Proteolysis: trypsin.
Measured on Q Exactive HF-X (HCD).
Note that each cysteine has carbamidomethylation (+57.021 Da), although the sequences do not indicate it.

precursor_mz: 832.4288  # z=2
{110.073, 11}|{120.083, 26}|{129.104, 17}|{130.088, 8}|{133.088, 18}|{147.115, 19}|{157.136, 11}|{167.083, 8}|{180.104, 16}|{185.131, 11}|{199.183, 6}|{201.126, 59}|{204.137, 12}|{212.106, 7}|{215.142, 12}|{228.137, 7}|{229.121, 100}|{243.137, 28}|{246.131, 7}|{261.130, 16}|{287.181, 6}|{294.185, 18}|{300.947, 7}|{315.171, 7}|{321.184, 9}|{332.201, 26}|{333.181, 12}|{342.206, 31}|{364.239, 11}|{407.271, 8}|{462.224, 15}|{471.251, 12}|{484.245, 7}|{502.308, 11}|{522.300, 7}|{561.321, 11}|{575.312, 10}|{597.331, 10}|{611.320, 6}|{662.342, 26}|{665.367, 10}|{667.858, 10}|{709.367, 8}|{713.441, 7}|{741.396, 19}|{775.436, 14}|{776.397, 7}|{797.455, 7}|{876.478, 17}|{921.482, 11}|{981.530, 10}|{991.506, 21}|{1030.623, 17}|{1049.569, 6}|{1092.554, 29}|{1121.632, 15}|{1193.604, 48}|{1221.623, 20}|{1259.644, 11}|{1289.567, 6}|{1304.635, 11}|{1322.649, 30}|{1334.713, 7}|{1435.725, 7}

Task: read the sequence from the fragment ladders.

Given a precursor m/z of 832.4288 and a charge of 2+, the neutral mass equals 1662.843 Da.

Series: y; read from: C-terminus; start: water plus a proton (19.018):
y1 147.115: +128.097 = K
y2 204.137: +57.022 = G
y3 333.181: +129.044 = E
y4 462.224: +129.043 = E
y5 575.312: +113.088 = L/I
y6 662.342: +87.030 = S
y7 775.436: +113.094 = L/I
y8 876.478: +101.042 = T
y9 991.506: +115.028 = D
y10 1092.554: +101.048 = T
y11 1193.604: +101.050 = T
y12 1322.649: +129.045 = E
y13 1435.725: +113.076 = L/I
Delta mass, final y ion to intact peptide (MH+): 228.13 = a gap that may be D + L/I, or E + V (this step gives no order)

b series | from N-terminus | start H+ (1.007):
b2 229.121: +228.114 = a gap that may be D + L/I, or E + V (this step gives no order)
b3 342.206: +113.085 = L/I
b4 471.251: +129.045 = E

These steps get as far as [228.114]LETTDTLSLEEGK, leaving the gaps open. Read L as L or I.

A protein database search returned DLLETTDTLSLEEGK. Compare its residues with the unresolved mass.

Gap 228.114 -> DL (228.111)
Its calculated mass is 1662.820 Da, and the precursor gives 1662.843.

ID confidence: very strong, 99%
Interpreted peaks: 129.104 (y1-H2O), 130.088 (y1-NH3), 147.115 (y1), 201.126 (a2), 204.137 (y2), 215.142 (int. TL), 229.121 (b2), 243.137 (int. LE), 315.171 (y3-H2O), 333.181 (y3), 342.206 (b3), 462.224 (y4), 471.251 (b4), 575.312 (y5), 662.342 (y6), 709.367 (y13-H2O(2+)), 775.436 (y7), 876.478 (y8), 991.506 (y9), 1092.554 (y10), 1193.604 (y11), 1304.635 (y12-H2O), 1322.649 (y12), 1435.725 (y13)